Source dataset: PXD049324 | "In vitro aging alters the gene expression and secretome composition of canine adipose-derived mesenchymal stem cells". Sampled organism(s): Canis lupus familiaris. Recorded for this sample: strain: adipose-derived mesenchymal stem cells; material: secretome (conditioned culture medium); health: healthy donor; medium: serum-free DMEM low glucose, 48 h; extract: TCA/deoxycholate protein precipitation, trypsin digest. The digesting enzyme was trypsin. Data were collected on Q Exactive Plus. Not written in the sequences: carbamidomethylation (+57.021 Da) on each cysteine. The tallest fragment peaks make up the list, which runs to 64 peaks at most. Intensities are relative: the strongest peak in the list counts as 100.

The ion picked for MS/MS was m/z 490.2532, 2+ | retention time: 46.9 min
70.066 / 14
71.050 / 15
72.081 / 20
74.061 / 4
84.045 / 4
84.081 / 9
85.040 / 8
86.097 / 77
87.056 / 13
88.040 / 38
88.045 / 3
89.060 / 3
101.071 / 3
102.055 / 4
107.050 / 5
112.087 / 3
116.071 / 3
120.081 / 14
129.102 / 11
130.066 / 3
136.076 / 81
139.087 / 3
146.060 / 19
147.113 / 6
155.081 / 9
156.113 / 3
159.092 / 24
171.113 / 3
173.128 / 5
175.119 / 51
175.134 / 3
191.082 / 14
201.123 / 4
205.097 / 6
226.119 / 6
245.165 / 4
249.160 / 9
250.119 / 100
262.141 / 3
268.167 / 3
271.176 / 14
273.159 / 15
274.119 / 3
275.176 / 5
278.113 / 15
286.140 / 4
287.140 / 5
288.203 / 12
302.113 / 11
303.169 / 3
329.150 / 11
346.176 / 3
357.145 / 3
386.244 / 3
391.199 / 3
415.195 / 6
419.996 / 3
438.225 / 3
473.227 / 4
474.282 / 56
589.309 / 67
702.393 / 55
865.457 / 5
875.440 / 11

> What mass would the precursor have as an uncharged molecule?
978.492 Da, the result of (m/z minus 1.00728) times 2.

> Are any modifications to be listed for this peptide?
Nope.

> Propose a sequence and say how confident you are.
1. NYIDWIR	high

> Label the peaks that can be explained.
imm L/I at 86.097 | a1 at 87.056 | imm D at 88.040 | imm R-NH3 at 112.087 | imm Y at 136.076 | imm W at 159.092 | y1 at 175.119 | a2 at 250.119 | y2-NH3 at 271.176 | internal DW-CO at 274.119 | b2 at 278.113 | y2 at 288.203 | internal DW at 302.113 | b3 at 391.199 | internal IDW at 415.195 | y3 at 474.282 | y4 at 589.309 | y5 at 702.393 | y6 at 865.457